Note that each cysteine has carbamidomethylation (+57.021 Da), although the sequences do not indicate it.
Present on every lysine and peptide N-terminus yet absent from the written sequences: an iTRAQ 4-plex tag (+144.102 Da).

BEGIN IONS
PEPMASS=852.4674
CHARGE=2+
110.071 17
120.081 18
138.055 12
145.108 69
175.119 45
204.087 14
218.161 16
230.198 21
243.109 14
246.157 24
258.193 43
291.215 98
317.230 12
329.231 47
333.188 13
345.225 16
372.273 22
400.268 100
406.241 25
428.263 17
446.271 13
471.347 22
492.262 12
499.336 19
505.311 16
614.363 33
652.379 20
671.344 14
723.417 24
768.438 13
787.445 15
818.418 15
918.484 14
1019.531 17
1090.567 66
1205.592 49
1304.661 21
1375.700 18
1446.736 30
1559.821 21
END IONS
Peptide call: LAAVDATMNQVLASR [confident, 99%]
Modified residues: only the fixed ones
Formula: C69[13C]3H126N21[15N]O23S
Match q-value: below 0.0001
Protein match: Protein disulfide-isomerase A6 (Pdia6, Q3TML0)
Location: 222-236
Measured neutral mass: 1702.920 Da
Order not fixed by the main ion series: N9-V11, A13-S14
Assignments: intact tag (145.11), y1 (175.12), a1 (230.20), internal NQ (243.11), b1 (258.19), b2 (329.23), y3 (333.19), a3 (372.27), b3 (400.27), y4-18 (428.26), y4 (446.27), b4 (499.34), b5 (614.36), b7-18 (768.44), y7 (787.45), y8 (918.48), y9 (1019.53), y10 (1090.57), y11 (1205.59), y12 (1304.66), y13 (1375.70), y14 (1446.74)

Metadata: Sample origin: Mus musculus. Recorded for this sample: material: sperm; itraq mix: Cmtm4 knockout and wild type. Proteins were digested with trypsin. The instrument in this experiment was Q Exactive.